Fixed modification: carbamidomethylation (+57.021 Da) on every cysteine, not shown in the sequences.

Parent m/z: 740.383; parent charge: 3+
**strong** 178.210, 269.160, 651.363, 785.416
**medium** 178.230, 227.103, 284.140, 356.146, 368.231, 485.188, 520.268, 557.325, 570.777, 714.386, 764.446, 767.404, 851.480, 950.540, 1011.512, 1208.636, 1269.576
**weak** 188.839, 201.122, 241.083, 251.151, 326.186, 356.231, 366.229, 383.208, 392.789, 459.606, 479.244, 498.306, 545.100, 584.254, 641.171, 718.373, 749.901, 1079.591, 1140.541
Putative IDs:
  LK[+114.0429]AASEAPEEEVSLPWVHL (99%)
Monoisotopic mass: 2218.1270 Da
Matched intensity: 77%
Backbone bonds with an ion: 12 of 18
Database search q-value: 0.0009
Protein: E3 ubiquitin-protein ligase RNF213 (RNF213, Q63HN8)
Taxon: Homo sapiens
Observed mass: 2218.127 Da
Peak labels: internal SL (201.122), internal PE (227.103), y2-H2O (251.151), y2 (269.160), internal PW (284.140), y5²⁺ (326.186), internal PEE (356.146), b2 (356.231), y3 (368.231), internal PWV (383.208), internal PEEE (485.188), b4 (498.306), internal PWVH (520.268), b10²⁺ (570.777), internal PEEEV (584.254), y5 (651.363), b6 (714.386), y6 (764.446), b7-H2O (767.404), b7 (785.416), y7 (851.480), y8 (950.540), b9 (1011.512), y9 (1079.591), b10 (1140.541), y10 (1208.636)

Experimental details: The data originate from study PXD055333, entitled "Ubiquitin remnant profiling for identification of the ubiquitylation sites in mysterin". The sample analysed here came from Homo sapiens. Sample details: strain: HEK293T; material: cells; genotype: mysterin RING finger mutant (H4014N) overexpression; extract: K-ε-GG ubiquitin remnant peptide enrichment. Digestion of the proteins employed trypsin. Instrument and fragmentation method: Orbitrap Fusion Lumos, HCD.